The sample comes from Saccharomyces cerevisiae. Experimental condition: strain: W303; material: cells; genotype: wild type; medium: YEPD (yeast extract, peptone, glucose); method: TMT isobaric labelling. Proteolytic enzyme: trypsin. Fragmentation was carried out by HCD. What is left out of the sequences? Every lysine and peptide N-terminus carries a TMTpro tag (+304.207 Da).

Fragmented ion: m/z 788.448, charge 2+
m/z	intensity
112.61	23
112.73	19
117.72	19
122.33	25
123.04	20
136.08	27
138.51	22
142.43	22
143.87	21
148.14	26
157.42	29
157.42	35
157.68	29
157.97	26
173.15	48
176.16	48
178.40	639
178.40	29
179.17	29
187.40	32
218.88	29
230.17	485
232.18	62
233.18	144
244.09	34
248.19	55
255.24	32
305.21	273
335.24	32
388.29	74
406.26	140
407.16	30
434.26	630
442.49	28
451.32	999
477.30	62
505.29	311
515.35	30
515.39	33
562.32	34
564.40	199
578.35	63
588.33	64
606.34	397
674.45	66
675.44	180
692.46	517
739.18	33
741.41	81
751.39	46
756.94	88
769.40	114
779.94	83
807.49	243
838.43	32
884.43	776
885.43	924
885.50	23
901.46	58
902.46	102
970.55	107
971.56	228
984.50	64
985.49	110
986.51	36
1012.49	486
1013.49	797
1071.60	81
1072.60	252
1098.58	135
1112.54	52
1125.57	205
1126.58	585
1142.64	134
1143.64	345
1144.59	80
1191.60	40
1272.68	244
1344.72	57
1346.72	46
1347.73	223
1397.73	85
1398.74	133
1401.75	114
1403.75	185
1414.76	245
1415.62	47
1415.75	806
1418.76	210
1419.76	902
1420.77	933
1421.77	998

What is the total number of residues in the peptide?
Length: 8 residues.

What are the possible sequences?
EATYDQIK
Confidence in the match: 99%
Other contenders: n/a

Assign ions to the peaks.
- immonium Y, 136.08
- cleaved tag, 305.21
- a1, 406.26
- int(YDQ), 407.16
- b1, 434.26
- y1, 451.32
- a2, 477.30
- b2, 505.29
- y2, 564.40
- a3, 578.35
- b3-H2O, 588.33
- b3, 606.34
- y3-H2O, 674.45
- y3-NH3, 675.44
- y3, 692.46
- a4, 741.41
- b4-H2O, 751.39
- b4, 769.40
- y4, 807.49
- b5, 884.43
- y5, 970.55
- a6, 984.50
- b6, 1012.49
- y6, 1071.60
- b7, 1125.57
- y7, 1142.64

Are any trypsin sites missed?
No missed sites.